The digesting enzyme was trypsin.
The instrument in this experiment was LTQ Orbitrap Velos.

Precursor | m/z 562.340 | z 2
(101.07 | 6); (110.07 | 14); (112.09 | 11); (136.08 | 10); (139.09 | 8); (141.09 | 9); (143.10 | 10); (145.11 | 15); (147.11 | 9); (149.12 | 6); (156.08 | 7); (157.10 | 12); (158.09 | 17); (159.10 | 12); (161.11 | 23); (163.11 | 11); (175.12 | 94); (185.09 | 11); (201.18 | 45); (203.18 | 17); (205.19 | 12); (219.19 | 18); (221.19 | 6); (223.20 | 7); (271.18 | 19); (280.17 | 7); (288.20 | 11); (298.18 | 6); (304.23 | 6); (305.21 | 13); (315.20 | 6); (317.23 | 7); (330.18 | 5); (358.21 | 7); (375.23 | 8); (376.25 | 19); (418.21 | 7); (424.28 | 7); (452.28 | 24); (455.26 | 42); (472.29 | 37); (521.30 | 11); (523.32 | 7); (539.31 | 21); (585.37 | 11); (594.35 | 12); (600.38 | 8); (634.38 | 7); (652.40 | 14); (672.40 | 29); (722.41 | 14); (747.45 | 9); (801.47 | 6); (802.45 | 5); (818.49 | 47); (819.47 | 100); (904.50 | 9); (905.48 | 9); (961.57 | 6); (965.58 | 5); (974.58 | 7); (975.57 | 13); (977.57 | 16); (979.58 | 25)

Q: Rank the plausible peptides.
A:
#1 [iTRAQ8plex]-FSLPSLR (confidence 99%)

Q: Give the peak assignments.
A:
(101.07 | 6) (unassigned); (110.07 | 14) (unassigned); (112.09 | 11) (immonium R-NH3); (136.08 | 10) (unassigned); (139.09 | 8) (unassigned); (141.09 | 9) (unassigned); (143.10 | 10) (unassigned); (145.11 | 15) (unassigned); (147.11 | 9) (unassigned); (149.12 | 6) (unassigned); (156.08 | 7) (unassigned); (157.10 | 12) (unassigned); (158.09 | 17) (y(1)-NH3); (159.10 | 12) (unassigned); (161.11 | 23) (unassigned); (163.11 | 11) (unassigned); (175.12 | 94) (y(1)); (185.09 | 11) (unassigned); (201.18 | 45) (unassigned); (203.18 | 17) (unassigned); (205.19 | 12) (unassigned); (219.19 | 18) (unassigned); (221.19 | 6) (unassigned); (223.20 | 7) (unassigned); (271.18 | 19) (y(2)-NH3); (280.17 | 7) (internal SLP-H2O); (288.20 | 11) (y(2)); (298.18 | 6) (internal SLP); (304.23 | 6) (unassigned); (305.21 | 13) (tag ion); (315.20 | 6) (unassigned); (317.23 | 7) (unassigned); (330.18 | 5) (unassigned); (358.21 | 7) (y(3)-NH3); (375.23 | 8) (y(3)); (376.25 | 19) (unassigned); (418.21 | 7) (unassigned); (424.28 | 7) (a(1)); (452.28 | 24) (b(1)); (455.26 | 42) (y(4)-NH3); (472.29 | 37) (y(4)); (521.30 | 11) (b(2)-H2O); (523.32 | 7) (unassigned); (539.31 | 21) (b(2)); (585.37 | 11) (y(5)); (594.35 | 12) (unassigned); (600.38 | 8) (unassigned); (634.38 | 7) (b(3)-H2O); (652.40 | 14) (b(3)); (672.40 | 29) (y(6)); (722.41 | 14) (unassigned); (747.45 | 9) (unassigned); (801.47 | 6) (unassigned); (802.45 | 5) (unassigned); (818.49 | 47) (unassigned); (819.47 | 100) (unassigned); (904.50 | 9) (unassigned); (905.48 | 9) (unassigned); (961.57 | 6) (unassigned); (965.58 | 5) (unassigned); (974.58 | 7) (unassigned); (975.57 | 13) (unassigned); (977.57 | 16) (unassigned); (979.58 | 25) (unassigned)